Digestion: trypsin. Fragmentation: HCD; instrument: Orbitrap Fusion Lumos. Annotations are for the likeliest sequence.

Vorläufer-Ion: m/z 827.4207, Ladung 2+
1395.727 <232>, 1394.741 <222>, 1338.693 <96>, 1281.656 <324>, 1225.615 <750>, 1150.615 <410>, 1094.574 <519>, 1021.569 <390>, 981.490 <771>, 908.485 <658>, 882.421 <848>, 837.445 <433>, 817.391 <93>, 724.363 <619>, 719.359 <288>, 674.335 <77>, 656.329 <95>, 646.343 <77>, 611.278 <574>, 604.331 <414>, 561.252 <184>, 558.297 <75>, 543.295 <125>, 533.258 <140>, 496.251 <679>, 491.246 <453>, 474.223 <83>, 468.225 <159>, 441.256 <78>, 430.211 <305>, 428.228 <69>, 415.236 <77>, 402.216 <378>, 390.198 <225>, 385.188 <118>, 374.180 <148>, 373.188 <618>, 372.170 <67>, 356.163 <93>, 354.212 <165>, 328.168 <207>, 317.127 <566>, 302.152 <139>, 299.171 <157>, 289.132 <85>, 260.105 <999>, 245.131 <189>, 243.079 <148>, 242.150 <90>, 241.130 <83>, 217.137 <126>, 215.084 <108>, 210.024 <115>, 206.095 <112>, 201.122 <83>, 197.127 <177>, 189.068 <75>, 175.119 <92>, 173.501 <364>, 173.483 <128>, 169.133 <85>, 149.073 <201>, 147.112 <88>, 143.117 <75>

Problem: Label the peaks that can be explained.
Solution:
175.119  y1
496.251  y4
611.278  y5
724.363  y6
837.445  y7
908.485  y8
1021.569  y9
1150.615  y10
1281.656  y11
1394.741  y12
260.105  b2
373.188  b3
817.391  b7
243.079  b2-NH3
356.163  b3-NH3

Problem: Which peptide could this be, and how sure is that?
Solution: MQLMELAILN[Deamidated]GTYR
Match confidence: 99%

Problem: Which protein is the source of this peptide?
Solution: KH domain-containing RNA-binding protein QKI (Qki, Q9QYS9), residues 192 to 205.

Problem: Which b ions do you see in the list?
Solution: b2, b3 and b7.